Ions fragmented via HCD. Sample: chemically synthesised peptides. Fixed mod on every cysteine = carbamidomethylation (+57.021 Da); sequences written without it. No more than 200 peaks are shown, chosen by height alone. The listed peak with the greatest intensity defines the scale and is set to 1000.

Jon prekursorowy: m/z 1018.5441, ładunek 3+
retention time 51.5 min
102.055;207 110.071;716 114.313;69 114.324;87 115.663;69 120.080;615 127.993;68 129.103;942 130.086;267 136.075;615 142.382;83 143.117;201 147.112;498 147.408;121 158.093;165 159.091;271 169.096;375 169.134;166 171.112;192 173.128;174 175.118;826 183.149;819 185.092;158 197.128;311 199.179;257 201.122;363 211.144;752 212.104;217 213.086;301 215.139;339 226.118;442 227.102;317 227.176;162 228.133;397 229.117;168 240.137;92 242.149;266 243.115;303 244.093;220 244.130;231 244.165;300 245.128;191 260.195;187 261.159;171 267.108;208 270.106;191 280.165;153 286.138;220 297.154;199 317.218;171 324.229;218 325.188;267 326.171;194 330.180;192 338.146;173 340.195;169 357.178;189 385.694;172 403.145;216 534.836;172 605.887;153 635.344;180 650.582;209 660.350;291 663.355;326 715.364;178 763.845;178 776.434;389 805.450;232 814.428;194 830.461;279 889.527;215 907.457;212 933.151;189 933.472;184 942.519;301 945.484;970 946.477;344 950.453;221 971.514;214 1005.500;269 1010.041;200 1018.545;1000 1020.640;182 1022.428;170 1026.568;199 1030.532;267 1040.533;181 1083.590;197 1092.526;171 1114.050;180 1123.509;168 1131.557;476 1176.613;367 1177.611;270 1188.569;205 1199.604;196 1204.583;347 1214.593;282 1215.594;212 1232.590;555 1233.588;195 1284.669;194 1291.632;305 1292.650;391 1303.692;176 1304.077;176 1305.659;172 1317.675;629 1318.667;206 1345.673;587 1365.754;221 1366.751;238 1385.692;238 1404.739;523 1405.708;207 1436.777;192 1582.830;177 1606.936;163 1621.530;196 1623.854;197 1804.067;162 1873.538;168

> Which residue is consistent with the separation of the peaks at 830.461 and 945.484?
A difference of 115.023 is observed; it matches aspartate (D), residue mass 115.027.

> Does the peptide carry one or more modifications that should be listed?
The answer is no.

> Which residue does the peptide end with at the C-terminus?
K (lysine).

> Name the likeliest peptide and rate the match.
VFREQGIDGETLPLLTEEHLLTNMGLK - 0.90

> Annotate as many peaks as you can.
immonium E (102.055) | immonium H (110.071) | immonium F (120.080) | y1-H2O (129.103) | y1-NH3 (130.086) | y1 (147.112) | y2 (260.195) | y3 (317.218) | int(LPL) (324.229) | int(DGET) (403.145) | b5 (660.350) | y6 (663.355) | y7 (776.434) | b7 (830.461) | y8 (889.527) | b8 (945.484) | b18-H2O²⁺ (1005.500) | precursor³⁺ (1018.545) | y9 (1026.568) | b10 (1131.557) | b11-H2O (1214.593) | b11-H2O iso1 (1215.594) | b11 (1232.590) | b11 iso1 (1233.588) | y11 (1284.669) | b23²⁺ (1303.692) | y24-NH3²⁺ (1317.675) | b12 (1345.673) | y12 (1385.692)